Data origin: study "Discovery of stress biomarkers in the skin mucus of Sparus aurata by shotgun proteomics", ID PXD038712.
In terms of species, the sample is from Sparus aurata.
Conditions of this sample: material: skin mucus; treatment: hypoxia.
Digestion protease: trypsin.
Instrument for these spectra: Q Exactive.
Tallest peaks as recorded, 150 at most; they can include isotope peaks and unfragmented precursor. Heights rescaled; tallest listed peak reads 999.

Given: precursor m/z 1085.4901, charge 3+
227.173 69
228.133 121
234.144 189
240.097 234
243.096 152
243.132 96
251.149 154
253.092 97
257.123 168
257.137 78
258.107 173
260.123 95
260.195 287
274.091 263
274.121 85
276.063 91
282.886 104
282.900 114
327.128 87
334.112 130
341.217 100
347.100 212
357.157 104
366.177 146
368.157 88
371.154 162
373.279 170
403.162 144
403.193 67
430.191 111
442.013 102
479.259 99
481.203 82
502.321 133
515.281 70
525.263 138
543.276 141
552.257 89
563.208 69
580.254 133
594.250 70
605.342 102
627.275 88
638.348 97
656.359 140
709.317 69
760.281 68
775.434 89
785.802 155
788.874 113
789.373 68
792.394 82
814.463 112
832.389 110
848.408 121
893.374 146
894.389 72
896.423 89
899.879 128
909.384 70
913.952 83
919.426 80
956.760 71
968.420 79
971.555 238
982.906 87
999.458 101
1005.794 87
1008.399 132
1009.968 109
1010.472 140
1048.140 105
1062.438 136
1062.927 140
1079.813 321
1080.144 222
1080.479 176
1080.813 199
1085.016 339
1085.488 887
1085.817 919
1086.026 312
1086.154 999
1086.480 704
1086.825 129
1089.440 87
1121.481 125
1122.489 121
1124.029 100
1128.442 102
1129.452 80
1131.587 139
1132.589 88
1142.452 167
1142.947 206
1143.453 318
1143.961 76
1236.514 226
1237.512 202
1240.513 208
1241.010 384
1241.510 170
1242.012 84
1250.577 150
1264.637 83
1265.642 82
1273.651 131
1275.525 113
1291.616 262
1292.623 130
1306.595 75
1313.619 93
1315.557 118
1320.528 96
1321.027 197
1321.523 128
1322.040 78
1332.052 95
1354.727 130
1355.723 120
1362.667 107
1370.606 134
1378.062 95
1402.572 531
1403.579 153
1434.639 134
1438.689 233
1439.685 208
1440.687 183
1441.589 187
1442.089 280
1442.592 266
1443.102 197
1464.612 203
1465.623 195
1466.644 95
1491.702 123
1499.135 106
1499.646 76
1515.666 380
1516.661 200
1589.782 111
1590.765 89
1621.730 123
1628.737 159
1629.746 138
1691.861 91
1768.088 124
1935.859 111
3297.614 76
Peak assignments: 243.10 b_2, 260.20 y_2, 357.16 internal C(cam)PV, 366.18 internal HDI, 371.15 b_3, 373.28 y_3, 403.16 internal C(cam)LE, 481.20 b_4-H2O, 502.32 y_4, 627.28 b_5, 775.43 y_6, 893.37 b_7, 899.88 b_15-H2O²⁺, 971.56 y_8, 1008.40 b_8, 1009.97 y_16²⁺, 1010.47 y_16²⁺ iso1, 1062.44 b_17²⁺, 1079.81 prec-NH3³⁺, 1080.14 prec-NH3³⁺ iso1, 1080.48 prec-NH3³⁺ iso2, 1080.81 prec-NH3³⁺ iso3, 1085.49 prec³⁺, 1085.82 prec³⁺ iso1, 1086.15 prec³⁺ iso2, 1086.48 prec³⁺ iso3, 1121.48 b_9, 1122.49 b_9 iso1, 1124.03 y_18²⁺, 1131.59 y_9, 1132.59 y_9 iso1, 1142.45 b_18²⁺, 1142.95 b_18²⁺ iso1, 1143.45 b_18²⁺ iso2, 1143.96 b_18²⁺ iso3, 1236.51 b_10, 1237.51 b_10 iso1, 1240.51 b_20²⁺, 1241.01 b_20²⁺ iso1, 1241.51 b_20²⁺ iso2, 1242.01 b_20²⁺ iso3, 1291.62 y_10, 1292.62 y_10 iso1, 1320.53 b_21²⁺, 1321.03 b_21²⁺ iso1, 1321.52 b_21²⁺ iso2, 1438.69 y_11, 1439.69 y_11 iso1, 1440.69 y_11 iso2, 1441.59 b_23²⁺, 1442.09 b_23²⁺ iso1, 1442.59 b_23²⁺ iso2, 1443.10 b_23²⁺ iso3, 1464.61 b_12, 1465.62 b_12 iso1
Hits:
* (ac)-AEQQQEHDIDLDQSHFC(cam)C(cam)PVC(cam)LELLK (99%)
Elemental formula: C137H212N38O48S3
Theoretical neutral mass: 3253.4478 Da
Mass error: +0.2 ppm
Bonds covered: 17 of 25
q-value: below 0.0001
Protein match: Tripartite motif-containing protein 16-like (LOC115589545, A0A671UN41)
Species: Sparus aurata
Residues whose order the peaks leave open: A1-E2, E6-H7, L11-D12, Q13-H15, P19-V20, L25-K26